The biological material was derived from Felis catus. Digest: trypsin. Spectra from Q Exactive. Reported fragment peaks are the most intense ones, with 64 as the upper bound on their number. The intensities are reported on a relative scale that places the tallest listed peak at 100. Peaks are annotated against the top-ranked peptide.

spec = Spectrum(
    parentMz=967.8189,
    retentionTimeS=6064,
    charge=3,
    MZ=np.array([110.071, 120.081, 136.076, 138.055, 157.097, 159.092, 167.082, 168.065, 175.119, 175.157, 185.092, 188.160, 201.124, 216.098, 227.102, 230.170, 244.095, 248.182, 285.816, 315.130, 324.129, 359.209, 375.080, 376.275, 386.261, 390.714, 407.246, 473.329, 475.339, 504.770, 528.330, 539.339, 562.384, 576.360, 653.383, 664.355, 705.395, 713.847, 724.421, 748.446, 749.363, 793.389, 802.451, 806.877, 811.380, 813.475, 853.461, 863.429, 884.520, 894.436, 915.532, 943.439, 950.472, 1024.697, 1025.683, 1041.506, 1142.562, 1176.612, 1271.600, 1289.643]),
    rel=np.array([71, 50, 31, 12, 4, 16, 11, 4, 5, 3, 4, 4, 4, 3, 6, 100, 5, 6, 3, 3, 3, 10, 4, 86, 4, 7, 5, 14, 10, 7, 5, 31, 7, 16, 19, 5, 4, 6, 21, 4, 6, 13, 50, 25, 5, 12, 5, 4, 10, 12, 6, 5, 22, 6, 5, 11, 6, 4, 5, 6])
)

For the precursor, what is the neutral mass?
With 1.00728 as the proton mass, (m/z − 1.00728) × 3 = 2900.435 Da.

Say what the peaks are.
376.275	y1 +K(+229.16)
576.360	y3 +AE
705.395	y4 +E
802.451	y5 +P
915.532	y6 +L
1176.612	y8 +C(+57.02)T
359.209	b1 +(+229.16)-E
664.355	b4 +FSA
793.389	b5 +E
894.436	b6 +T
1041.506	b7 +F
1142.562	b8 +T
1289.643	b9 +F
713.847	b10++ +H
749.363	b11++ +A
806.877	b12++ +D
863.429	b13++ +L
943.439	b14++ +C(+57.02)
1271.600	b9-H2O
227.102	PE internal
324.129	HAD internal
110.071	imm H
120.081	imm F
230.170	intact tag

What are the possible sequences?
(+229.16)-EFSAETFTFHADLC(+57.02)TLPEAEK(+229.16) (confidence 0.99)

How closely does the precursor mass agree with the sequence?
Taking 967.8175 as the calculated m/z, the error equals +1.4 ppm.

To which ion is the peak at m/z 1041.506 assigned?
Assignment for m/z 1041.506: b7, i.e. the first 7 residues (EFSAETF), charge 1+.